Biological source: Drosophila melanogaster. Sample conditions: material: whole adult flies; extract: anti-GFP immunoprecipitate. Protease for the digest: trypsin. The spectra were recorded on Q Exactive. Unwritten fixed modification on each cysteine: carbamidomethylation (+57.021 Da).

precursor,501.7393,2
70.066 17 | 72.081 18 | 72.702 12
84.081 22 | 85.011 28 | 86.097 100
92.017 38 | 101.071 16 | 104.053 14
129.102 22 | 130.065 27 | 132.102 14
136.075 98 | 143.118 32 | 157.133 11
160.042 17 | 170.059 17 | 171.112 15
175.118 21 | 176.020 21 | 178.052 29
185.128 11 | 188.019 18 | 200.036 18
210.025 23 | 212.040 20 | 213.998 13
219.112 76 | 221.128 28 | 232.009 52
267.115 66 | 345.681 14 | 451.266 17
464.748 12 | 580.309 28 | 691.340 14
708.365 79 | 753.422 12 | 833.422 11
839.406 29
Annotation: 175.118 is y1 +R, 451.266 is y3 +LY, 580.309 is y4 +E, 708.365 is y5 +Q, 839.406 is y6 +M, 691.340 is y5-NH3, 345.681 is y5-H2O²⁺, 267.115 is a2, 86.097 is imm L/I, 101.071 is imm Q, 104.053 is imm M, 136.075 is imm Y
Best match: YMQELYR (99%)
Elemental formula: C45H67N11O13S
Calculated mass: 1001.4641 Da
Share of listed intensity explained: 44%
Cleavages seen: 5 of 6
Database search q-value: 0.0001
From protein: Large ribosomal subunit protein eL15 (RpL15, O17445)
Location: 6-12
Species: Drosophila melanogaster
Neutral mass: 1001.464 Da